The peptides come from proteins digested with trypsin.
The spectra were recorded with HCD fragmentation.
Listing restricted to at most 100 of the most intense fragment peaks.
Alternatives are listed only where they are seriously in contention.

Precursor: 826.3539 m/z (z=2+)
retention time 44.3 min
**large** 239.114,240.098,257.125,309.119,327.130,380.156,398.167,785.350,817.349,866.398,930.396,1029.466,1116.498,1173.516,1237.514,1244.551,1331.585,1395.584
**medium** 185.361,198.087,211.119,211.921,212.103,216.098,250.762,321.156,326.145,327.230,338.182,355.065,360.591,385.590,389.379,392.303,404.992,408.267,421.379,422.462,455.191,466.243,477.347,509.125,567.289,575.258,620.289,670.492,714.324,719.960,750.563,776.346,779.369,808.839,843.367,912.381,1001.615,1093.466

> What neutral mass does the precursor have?
That works out to 1650.693 Da: (m/z − 1.00728) × 2.

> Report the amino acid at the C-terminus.
Arginine, i.e. R.

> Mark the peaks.
338.182 y(2), 466.243 y(3), 567.289 y(4), 714.324 y(5), 843.367 y(6), 930.396 y(7), 1093.466 y(8), 1237.514 y(10), 1395.584 y(12), 257.125 b(2), 321.156 y(2)-NH3, 779.369 y(6)-CH4SO, 866.398 y(7)-CH4SO, 912.381 y(7)-H2O, 1029.466 y(8)-CH4SO, 1116.498 y(9)-CH4SO, 1173.516 y(10)-CH4SO, 1244.551 y(11)-CH4SO, 1331.585 y(12)-CH4SO, 239.114 b(2)-H2O, 240.098 b(2)-NH3, 326.145 b(3)-H2O, 327.130 b(3)-NH3, 398.167 b(4)-NH3, 455.191 b(5)-NH3, 817.349 precursor-H2O²⁺, 198.087 internal SAG-H2O, 216.098 internal SAG

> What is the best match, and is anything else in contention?
1) QQSAGSYSEM(+15.99)TQYR [99%]

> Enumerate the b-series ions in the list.
b2.